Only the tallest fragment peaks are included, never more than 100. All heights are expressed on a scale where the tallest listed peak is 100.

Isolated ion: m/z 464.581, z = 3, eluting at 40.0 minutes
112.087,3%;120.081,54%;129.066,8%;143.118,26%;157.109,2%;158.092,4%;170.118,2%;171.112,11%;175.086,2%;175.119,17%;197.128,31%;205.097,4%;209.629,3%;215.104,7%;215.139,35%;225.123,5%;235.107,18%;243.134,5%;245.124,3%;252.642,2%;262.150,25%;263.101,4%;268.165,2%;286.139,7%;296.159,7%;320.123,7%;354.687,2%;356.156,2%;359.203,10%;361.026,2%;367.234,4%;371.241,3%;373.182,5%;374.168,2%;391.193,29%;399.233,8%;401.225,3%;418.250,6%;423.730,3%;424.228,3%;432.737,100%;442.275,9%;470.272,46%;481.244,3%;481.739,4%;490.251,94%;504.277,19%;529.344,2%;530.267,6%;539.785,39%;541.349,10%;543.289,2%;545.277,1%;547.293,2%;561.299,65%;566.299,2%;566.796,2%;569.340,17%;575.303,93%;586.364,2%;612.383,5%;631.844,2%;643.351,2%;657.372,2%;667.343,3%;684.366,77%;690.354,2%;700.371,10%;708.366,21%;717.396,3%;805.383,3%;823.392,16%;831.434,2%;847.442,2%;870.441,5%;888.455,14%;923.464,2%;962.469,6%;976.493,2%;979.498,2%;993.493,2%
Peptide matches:
#1 EIAVDFGLESRR (99%)
Modified residues: none
Elemental formula: C60H98N18O20
Explained intensity: 58%
Backbone bonds with an ion: 9 of 11
Protein match: tRNA (adenine(37)-N6)-methyltransferase (TRMO, Q9BU70)
Protein positions: 249-260
Observed mass: 1390.721 Da
Residues whose order the peaks leave open: G7-L8, S10-R11
Explained peaks: y7++ = 432.737, y8++ = 490.251, y10++ = 575.303, imm F = 120.081, y9++ = 539.785, a2+ = 215.139, internal AV-CO = 143.118, internal DF-CO = 235.107, y1+ = 175.119, internal AV = 171.112, y6++ = 359.203, y6-NH3+ = 700.371, b3-H2O+ = 296.159, internal AVD = 286.139, internal DFG = 320.123, internal VD = 215.104, y4-NH3+ = 530.267, y8-NH3+ = 962.469, y3+ = 418.250, b2+ = 243.134, b2-H2O+ = 225.123, internal ESR = 373.182, internal DF = 263.101, y8-NH3++ = 481.739, internal FG = 205.097, y1-NH3+ = 158.092, y3++ = 209.629, y7-NH3++ = 424.228, y3-NH3+ = 401.225, y8-H2O++ = 481.244, y6+ = 717.396, imm R-NH3 = 112.087, y7-H2O++ = 423.730, y7-NH3+ = 847.442, y10-NH3++ = 566.796, y10-H2O++ = 566.299, y4+ = 547.293, y1-H2O+ = 157.109, y11++ = 631.844, y5-NH3+ = 643.351, y8+ = 979.498

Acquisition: The sample material stems from Homo sapiens. Protease for the digest: trypsin. Precursors were fragmented using HCD.